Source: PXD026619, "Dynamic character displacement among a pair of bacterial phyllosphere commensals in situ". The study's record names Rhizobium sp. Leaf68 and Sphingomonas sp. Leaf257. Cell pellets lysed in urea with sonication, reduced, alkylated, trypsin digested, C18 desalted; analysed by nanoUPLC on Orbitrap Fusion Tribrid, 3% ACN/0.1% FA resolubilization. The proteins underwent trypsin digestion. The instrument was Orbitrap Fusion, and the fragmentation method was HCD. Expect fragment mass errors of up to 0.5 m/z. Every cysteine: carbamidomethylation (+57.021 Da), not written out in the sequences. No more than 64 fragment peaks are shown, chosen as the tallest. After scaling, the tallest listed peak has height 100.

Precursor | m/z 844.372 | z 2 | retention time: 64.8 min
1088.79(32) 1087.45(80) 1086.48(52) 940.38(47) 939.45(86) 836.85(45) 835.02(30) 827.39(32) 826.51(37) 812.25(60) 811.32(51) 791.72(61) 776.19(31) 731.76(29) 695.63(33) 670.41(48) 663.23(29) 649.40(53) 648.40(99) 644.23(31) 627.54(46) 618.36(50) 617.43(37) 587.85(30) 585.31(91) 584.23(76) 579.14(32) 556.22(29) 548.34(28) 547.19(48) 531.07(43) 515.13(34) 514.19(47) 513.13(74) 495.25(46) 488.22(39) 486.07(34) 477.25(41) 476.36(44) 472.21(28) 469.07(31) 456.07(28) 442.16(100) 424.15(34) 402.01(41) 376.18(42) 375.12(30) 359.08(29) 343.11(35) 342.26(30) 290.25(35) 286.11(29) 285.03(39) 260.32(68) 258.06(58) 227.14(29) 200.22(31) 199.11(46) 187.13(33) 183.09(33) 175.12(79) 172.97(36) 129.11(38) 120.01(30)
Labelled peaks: 120.01 Imm-F | 175.12 y(1) | 183.09 b(2)-H2O | 258.06 b(3) | 290.25 y(2) | 442.16 b(5)-H2O | 476.36 y(3) | 531.07 b(6) | 547.19 y(4) | 584.23 b(7)-H2O | 648.40 y(5) | 649.40 y(5) M+1 | 663.23 y(11)-H2O^2 | 811.32 y(6) | 939.45 y(7) | 940.38 y(7) M+1 | 1086.48 y(8)
Suggested sequence: EAGSDAAFQYTAWDR (99%)
Modifications: none
Chemical formula: C74H102N20O26
Backbone bonds with an ion: 10 of 14
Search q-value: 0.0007
Measured neutral mass: 1686.729 Da